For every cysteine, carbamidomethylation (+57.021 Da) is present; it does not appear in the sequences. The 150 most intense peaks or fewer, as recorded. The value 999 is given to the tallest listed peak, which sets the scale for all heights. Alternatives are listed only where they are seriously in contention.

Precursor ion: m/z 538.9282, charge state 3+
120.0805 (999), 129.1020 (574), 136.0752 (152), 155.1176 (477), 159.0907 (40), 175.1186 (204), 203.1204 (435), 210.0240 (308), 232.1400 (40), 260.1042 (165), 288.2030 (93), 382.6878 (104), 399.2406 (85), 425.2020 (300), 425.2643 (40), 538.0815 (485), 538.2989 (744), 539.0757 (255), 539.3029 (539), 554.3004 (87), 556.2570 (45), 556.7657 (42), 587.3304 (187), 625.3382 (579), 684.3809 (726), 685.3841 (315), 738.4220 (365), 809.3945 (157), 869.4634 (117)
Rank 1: AGMTAADQMIAEHLR
Reliability: 0.99
Calculated monoisotopic mass: 1613.7654 Da
Precursor mass error: -1.6 ppm
Bonds covered: 8 of 14
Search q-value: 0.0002
Protein: GTPase Der (der, Q88PJ3)
Location: 93-107
Organism: Pseudomonas putida
Observed mass: 1613.763 Da
Assigned peaks: y5 (625.3382), y6 (738.4220), y1 (175.1186), b3 (260.1042), y7 (869.4634), y2 (288.2030), y4 (554.3004), y3 (425.2643)

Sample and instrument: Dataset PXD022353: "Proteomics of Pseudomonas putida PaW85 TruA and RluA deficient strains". The biological source of the sample is Pseudomonas putida KT2440. Recorded for this sample: strain: PaW85 (KT2440 isogenic); material: whole cells; genotype: truA deletion; medium: M9 glucose + casamino acids; time: mid-log phase. Proteins were proteolysed with trypsin. Instrument of acquisition: LTQ Orbitrap XL.